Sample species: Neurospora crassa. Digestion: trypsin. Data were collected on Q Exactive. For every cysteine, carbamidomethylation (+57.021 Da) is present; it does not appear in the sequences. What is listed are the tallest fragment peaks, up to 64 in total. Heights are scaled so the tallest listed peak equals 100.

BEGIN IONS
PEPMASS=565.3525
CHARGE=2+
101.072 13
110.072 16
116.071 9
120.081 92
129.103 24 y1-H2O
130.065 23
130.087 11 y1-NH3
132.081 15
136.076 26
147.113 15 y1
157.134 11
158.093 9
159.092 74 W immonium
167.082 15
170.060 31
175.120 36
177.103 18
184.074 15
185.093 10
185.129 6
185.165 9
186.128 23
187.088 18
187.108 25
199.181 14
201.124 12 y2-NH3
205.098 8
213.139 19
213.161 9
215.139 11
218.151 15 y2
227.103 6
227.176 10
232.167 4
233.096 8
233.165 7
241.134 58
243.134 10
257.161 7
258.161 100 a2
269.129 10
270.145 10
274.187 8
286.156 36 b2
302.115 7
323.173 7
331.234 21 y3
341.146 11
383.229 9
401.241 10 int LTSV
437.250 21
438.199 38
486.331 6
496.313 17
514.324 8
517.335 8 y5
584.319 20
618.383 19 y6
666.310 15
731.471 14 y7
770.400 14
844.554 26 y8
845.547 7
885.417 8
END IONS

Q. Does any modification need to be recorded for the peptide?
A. No, nothing to report.

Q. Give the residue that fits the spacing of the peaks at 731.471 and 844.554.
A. The residue mass of leucine or isoleucine (L/I) is 113.084, which matches the gap of 113.083.

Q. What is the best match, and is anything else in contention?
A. WVILTSVLAK (firm, 99%)